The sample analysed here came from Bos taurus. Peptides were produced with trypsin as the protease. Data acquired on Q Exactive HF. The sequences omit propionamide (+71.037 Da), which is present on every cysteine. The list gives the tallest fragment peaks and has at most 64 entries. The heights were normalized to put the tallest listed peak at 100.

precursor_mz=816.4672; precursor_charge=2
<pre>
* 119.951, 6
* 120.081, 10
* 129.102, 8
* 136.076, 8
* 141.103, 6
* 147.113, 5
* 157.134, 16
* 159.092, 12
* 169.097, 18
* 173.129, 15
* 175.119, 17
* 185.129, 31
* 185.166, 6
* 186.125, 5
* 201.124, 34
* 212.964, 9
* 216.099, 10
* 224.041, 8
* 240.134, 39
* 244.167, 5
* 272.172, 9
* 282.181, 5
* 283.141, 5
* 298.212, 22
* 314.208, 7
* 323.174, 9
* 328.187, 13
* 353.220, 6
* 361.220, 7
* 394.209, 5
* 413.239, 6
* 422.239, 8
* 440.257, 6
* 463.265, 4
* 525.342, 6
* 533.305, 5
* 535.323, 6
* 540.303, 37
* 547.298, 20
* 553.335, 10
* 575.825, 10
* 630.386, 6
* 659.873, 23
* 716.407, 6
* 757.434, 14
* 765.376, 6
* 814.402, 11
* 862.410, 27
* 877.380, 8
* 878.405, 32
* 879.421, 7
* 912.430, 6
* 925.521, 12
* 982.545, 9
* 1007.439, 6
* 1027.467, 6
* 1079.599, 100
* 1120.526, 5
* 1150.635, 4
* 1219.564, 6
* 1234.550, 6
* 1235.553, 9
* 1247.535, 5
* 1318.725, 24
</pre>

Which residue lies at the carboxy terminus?
It is arginine (R).

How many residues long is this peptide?
It has 16 residues.

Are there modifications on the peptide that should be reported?
None.

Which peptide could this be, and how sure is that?
SILPAAPGPAPIPFQR
ID confidence: 0.99

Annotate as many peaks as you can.
y1 175.119; y4 547.298; y6 757.434; y8 925.521; y8^2 463.265; y9 982.545; y10 1079.599; y10^2 540.303; y11 1150.635; y11^2 575.825; y13 1318.725; y13^2 659.873; y14^2 716.407; b2 201.124; b3 314.208; b6 553.335; b6-H2O 535.323; a2 173.129; a6 525.342; int. PA-CO 141.103; int. PA 169.097; int. PAA 240.134; int. LPA 282.181; int. APGP 323.174; int. LPAA 353.220; int. PAAPG 394.209; int. PGPAPI 533.305; F immonium 120.081

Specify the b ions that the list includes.
b2, b3 and b6.

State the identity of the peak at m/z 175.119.
m/z 175.119 is due to y1, that is, the last residue (R), charge 1+.

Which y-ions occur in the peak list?
y1, y4, y6, y8, y9, y10, y11, y13 and y14.